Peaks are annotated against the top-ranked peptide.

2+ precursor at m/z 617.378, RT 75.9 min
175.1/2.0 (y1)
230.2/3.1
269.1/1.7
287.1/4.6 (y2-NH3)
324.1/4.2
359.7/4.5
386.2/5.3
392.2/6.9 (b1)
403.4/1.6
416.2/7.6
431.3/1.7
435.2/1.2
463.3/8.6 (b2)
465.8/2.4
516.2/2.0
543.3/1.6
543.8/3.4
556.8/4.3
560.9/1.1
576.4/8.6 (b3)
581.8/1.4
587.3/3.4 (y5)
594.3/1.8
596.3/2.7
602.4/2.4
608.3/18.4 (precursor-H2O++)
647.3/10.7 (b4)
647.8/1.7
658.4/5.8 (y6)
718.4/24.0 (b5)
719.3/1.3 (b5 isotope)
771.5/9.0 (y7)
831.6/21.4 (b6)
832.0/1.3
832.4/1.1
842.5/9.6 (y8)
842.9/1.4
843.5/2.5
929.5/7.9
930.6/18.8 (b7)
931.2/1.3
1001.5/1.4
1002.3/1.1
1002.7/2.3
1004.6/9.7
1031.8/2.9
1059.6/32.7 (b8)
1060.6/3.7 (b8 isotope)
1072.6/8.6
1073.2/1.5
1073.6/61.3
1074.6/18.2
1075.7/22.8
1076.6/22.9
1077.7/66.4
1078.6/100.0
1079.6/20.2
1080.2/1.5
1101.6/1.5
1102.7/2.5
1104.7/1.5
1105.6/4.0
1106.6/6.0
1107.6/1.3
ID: [TMTpro]-SALAALVER
Match probability: 0.99
Lower-ranked matches: none
Modified residues: a TMTpro tag on the N-terminus
Explained intensity: 31%
Bond coverage: 8 of 8
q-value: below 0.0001
Source protein: cAMP-binding proteins-catabolite gene activator and regulatory subunit of cAMP-dependent protein kinase (KY5_2744, A0A291Q809)
Location: 180-188
Precursor neutral mass: 1232.741 Da

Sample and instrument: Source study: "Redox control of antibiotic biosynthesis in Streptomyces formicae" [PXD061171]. Derived from Streptomyces formicae. Sample conditions: material: whole-cell biomass; medium: SFM agar; time: 5 days growth. Protease for the digest: trypsin. Measured on Orbitrap Eclipse (CID). Low-resolution MS/MS; allow 0.5 m/z on fragment masses.